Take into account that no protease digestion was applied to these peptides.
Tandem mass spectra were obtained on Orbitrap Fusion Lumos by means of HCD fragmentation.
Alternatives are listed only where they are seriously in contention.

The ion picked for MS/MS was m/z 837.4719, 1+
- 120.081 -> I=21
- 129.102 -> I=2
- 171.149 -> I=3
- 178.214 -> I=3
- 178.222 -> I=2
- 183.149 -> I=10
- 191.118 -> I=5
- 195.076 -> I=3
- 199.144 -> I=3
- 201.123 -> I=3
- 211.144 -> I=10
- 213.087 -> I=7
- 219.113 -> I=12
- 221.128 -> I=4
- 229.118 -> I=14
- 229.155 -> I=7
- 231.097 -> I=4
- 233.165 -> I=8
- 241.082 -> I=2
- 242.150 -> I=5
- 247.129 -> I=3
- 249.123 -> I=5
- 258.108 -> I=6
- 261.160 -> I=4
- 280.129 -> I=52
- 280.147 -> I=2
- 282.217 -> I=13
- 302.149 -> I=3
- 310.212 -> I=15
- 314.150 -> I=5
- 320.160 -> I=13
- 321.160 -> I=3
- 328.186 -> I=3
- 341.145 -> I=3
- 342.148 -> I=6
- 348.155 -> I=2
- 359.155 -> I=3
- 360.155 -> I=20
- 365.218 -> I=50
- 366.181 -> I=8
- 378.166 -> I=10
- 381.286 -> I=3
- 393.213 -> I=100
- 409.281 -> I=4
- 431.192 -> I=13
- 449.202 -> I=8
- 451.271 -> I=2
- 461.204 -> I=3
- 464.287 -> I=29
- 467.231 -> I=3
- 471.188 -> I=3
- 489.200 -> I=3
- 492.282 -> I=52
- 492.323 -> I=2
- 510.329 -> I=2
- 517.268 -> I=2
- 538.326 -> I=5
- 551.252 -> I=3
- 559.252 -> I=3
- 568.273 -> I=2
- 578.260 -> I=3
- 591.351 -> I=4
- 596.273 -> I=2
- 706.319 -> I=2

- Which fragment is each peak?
  247.13: y2 +EV | 280.13: b3 +(-17.03)-QAP | 393.21: b4 +L | 492.28: b5 +V | 591.35: b6 +V | 229.12: y2-H2O | 328.19: y3-H2O | 365.22: a4 | 464.29: a5 | 310.21: int PLV | 409.28: int PLVV | 538.33: int PLVVE

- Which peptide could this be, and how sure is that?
  1. (-17.03)-QAPLVVEV: fairly high

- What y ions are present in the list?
  y2.

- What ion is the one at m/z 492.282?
  The peak at m/z 492.282 comes from b5, that is, the first 5 residues (QAPLV), charge 1+.